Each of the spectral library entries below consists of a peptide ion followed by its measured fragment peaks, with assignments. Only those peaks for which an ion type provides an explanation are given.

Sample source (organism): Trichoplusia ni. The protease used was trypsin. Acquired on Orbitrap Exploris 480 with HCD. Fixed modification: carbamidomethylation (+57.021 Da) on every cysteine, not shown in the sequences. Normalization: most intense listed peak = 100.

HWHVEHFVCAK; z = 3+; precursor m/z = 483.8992
120.0807, 83 "immonium F"
129.1022, 100 "y1-H2O"
130.0862, 43 "y1-NH3"
133.0429, 27 "immonium C(cam)"
147.1126, 51 "y1"
159.0915, 30 "immonium W"
209.1391, 17 "internal HV-CO"
218.1494, 26 "y2"
237.1342, 15 "internal HV"
260.1064, 9 "internal VC"
267.1090, 10 "internal EH"
285.1341, 11 "internal HF"
296.1504, 51 "a2"
324.1452, 83 "b2"
345.1603, 13 "b5++"
348.1665, 11 "internal HVE-H2O"
366.1742, 18 "internal HVE"
378.1799, 58 "y3"
381.1913, 40 "y6++"
407.1765, 15 "internal FVC"
413.6902, 51 "b6++"
423.2147, 10 "internal WHV"
436.7077, 10 "y7-H2O++"
443.1935, 50 "b3-H2O"
461.2039, 39 "b3"
477.2481, 46 "y4"
487.2243, 44 "b7++"
536.7581, 17 "b8++"
560.2719, 13 "b4"
563.7761, 36 "y9++"
624.3166, 69 "y5"
656.8162, 19 "y10++"
689.3149, 43 "b5"
761.3762, 35 "y6"
826.3755, 14 "b6"
890.4182, 31 "y7"
989.4878, 29 "y8"
ID confidence: 99%

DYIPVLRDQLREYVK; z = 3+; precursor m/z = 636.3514
129.1022, 9 "y1-H2O"
130.0861, 7 "y1-NH3"
136.0755, 5 "immonium Y"
147.1126, 8 "y1"
251.1021, 41 "a2"
279.0972, 27 "b2"
505.9595, 8 "y12+++"
543.6535, 2 "y13+++"
581.3390, 3 "internal PVLRD"
685.3835, 4 "b11++"
685.8857, 4 "b11++ M+1"
694.3875, 14 "y5"
709.9085, 2 "y11++"
749.4313, 5 "y12-H2O++"
749.9250, 13 "y12-NH3++"
758.4351, 100 "y12++"
806.4666, 2 "y13-NH3++"
814.9763, 12 "y13++"
831.4333, 2 "b13++"
935.5297, 2 "y7"
ID confidence: 99%

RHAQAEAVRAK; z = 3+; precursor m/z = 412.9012
129.1024, 29 "y1-H2O"
147.1122, 10 "y1"
147.5871, 14 "b2++"
247.1349, 100 "b4++"
274.1400, 14 "b5-NH3++"
282.6539, 40 "b5++"
294.1675, 41 "b2"
328.1981, 14 "y6-H2O++"
337.2102, 14 "a3"
338.6618, 15 "b6-NH3++"
347.1759, 15 "b6++"
365.2043, 40 "b3"
374.2511, 18 "y3"
473.3199, 28 "y4"
493.2641, 38 "b4"
536.3057, 11 "a5"
544.3569, 66 "y5"
564.3016, 11 "b5"
655.3903, 18 "y6-H2O"
673.3999, 50 "y6"
744.4369, 53 "y7"
ID confidence: 99%